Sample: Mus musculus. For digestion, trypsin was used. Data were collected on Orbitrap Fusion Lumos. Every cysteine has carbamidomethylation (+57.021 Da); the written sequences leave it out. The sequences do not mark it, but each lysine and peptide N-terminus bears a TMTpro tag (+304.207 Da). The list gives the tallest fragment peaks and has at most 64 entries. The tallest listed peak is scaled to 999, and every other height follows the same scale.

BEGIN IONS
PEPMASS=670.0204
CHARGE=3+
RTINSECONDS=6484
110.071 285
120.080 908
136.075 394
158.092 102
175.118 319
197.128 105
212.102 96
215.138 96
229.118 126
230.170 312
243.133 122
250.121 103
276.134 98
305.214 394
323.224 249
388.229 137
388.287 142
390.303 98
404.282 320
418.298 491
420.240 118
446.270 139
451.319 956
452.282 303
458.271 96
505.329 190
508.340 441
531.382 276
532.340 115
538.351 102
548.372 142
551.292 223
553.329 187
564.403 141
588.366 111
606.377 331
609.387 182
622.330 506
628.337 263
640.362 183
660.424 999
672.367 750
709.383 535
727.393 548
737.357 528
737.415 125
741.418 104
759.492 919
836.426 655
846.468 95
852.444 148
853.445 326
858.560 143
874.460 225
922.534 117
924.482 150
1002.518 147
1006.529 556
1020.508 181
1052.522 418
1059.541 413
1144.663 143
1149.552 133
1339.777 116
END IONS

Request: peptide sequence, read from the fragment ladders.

Given a precursor m/z of 670.0204 and a charge of 3+, the neutral mass equals 2007.039 Da.

y series, C-terminal end first, starting from the mass of water plus a proton (19.018):
y1 175.118: +156.100 = R
y? 388.229: +213.111 = a gap, perhaps G + R, or N + V
y? 551.292: +163.063 = Y
y? 622.330: +71.038 = A
y? 737.357: +115.027 = D
y? 836.426: +99.069 = V
y? 1006.529: +170.103 = a gap, perhaps A + V, or G + L/I
Interval from the last y ion to the full peptide (MH+): 1001.52 = a stretch that the mass alone does not identify

From the N-terminus, the b series, with one proton (1.007) as its origin:
b1 452.282: +451.275 = F with the terminal +304.21
b2 553.329: +101.047 = T
b3 640.362: +87.033 = S
b4 727.393: +87.031 = S
b5 874.460: +147.067 = F
b6 1002.518: +128.058 = Q
b7 1059.541: +57.023 = G

From b 1059.541, y 836.426 and the neutral mass: 113.09 = L/I

Reading, N- to C-terminus: FTSSFQGLVDAY<213.111>R (unresolved stretches are given as masses). L stands for leucine or isoleucine, which have the same mass.

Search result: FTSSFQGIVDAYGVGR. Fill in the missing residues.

213.111 Da is GVG, whose residues add up to 213.111.
Peptide mass: 2007.039 Da (calculated).

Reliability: 0.99
Peak labels: 120.080 imm(F), 836.426 y8, 1006.529 y10, 727.393 b4, 709.383 b4-H2O, 737.357 y7, 622.330 y6, 1059.541 b7, 136.075 imm(Y), 305.214 whole tag, 175.118 y1, 452.282 b1, 874.460 b5, 551.292 y5, 553.329 b2, 640.362 b3, 1002.518 b6, 388.229 y4, 158.092 y1-NH3, 846.468 a5
Probable second peptide in the scan: IIEVVEANYPETLGR [z=3] - 446.270 y4, 531.382 b2, 660.424 b3, 672.367 y6, 759.492 b4, 858.560 b5, 1020.508 y9, 1149.552 y10